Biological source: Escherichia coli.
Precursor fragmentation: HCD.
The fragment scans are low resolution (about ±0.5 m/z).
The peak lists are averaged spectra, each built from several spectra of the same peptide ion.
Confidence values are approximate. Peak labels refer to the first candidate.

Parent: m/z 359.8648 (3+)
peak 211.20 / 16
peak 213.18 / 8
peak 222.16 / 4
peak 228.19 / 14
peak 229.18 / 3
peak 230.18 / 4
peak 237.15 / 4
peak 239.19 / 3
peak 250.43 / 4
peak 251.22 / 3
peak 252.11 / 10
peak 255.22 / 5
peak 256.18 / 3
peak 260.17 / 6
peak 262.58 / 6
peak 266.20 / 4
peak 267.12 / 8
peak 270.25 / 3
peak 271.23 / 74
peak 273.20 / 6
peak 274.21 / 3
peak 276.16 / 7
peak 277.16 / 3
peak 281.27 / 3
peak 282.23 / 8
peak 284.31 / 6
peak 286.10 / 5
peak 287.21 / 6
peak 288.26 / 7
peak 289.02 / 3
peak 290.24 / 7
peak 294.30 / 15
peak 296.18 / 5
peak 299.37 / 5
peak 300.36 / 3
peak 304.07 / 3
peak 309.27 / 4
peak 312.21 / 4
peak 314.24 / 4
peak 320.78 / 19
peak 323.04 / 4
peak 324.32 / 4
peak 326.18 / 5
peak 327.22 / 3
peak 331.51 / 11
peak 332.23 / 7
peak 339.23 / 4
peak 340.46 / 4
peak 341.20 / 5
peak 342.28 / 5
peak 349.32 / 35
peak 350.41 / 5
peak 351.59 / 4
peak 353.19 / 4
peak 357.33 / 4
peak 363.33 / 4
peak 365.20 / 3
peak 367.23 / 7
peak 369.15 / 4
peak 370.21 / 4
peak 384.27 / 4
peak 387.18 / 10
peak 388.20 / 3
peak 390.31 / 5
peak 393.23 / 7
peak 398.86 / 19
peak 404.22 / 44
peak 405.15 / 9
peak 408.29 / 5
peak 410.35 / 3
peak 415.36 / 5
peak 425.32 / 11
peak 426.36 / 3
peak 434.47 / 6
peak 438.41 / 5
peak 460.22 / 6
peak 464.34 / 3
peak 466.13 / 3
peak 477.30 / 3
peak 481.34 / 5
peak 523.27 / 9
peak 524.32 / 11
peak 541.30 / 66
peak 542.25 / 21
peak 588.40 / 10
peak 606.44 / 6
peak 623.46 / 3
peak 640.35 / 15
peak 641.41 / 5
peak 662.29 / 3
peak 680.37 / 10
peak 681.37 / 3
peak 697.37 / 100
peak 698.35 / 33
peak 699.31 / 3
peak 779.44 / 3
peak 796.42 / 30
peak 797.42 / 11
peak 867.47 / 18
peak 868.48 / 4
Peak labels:
m/z 404.22: y3 +NDR
m/z 541.30: y4 +H
m/z 271.23: y4(2+)
m/z 640.35: y5 +V
m/z 320.78: y5(2+)
m/z 697.37: y6 +G
m/z 349.32: y6(2+)
m/z 796.42: y7 +V
m/z 398.86: y7(2+)
m/z 867.47: y8 +A
m/z 211.20: b2 +PL
m/z 282.23: b3 +A
m/z 387.18: y3-NH3
m/z 523.27: y4-H2O
m/z 524.32: y4-NH3
m/z 680.37: y6-NH3
m/z 425.32: y8-H2O(2+)
m/z 388.20: y3-NH3 iso1
m/z 405.15: y3 iso1
m/z 542.25: y4 iso1
m/z 641.41: y5 iso1
m/z 681.37: y6-NH3 iso1
m/z 698.35: y6 iso1
m/z 797.42: y7 iso1
m/z 868.48: y8 iso1
Proposed sequence: PLAVGVHNDR
Est. probability: 0.99
Also possible: n/a
Modifications: none | Formula: C46H76N16O14 | Calculated mass: 1076.5727 Da | Intensity explained: 61% | Cleavages seen: 6 of 9 | Protein match: Bifunctional aspartokinase/homoserine dehydrogenase 2 (metL, P00562)